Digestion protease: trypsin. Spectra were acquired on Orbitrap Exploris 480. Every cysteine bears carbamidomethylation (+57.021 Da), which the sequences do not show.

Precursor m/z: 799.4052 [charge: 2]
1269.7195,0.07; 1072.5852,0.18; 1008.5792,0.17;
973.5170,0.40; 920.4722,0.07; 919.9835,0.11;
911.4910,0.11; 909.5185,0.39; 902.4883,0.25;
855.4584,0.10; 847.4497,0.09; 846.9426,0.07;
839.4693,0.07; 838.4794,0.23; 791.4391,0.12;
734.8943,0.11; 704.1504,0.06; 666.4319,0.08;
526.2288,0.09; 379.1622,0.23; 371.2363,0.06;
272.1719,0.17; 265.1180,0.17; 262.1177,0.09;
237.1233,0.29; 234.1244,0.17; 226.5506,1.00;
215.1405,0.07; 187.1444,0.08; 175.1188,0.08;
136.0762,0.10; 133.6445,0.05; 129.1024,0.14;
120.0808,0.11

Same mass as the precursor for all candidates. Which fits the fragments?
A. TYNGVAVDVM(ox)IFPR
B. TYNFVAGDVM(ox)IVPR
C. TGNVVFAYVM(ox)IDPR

It's B: TYNFVAGDVM(ox)IVPR.

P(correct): 99%
Peak annotations: [(120.0808, "F immonium"), (136.0762, "Y immonium"), (175.1188, "y1+"), (237.1233, "a2+"), (265.1180, "b2+"), (272.1719, "y2+"), (371.2363, "y3+"), (379.1622, "b3+"), (526.2288, "b4+"), (666.4319, "y6-CH4SO+"), (838.4794, "y8-CH4SO+"), (902.4883, "y8+"), (909.5185, "y9-CH4SO+"), (973.5170, "y9+"), (1008.5792, "y10-CH4SO+"), (1072.5852, "y10+")]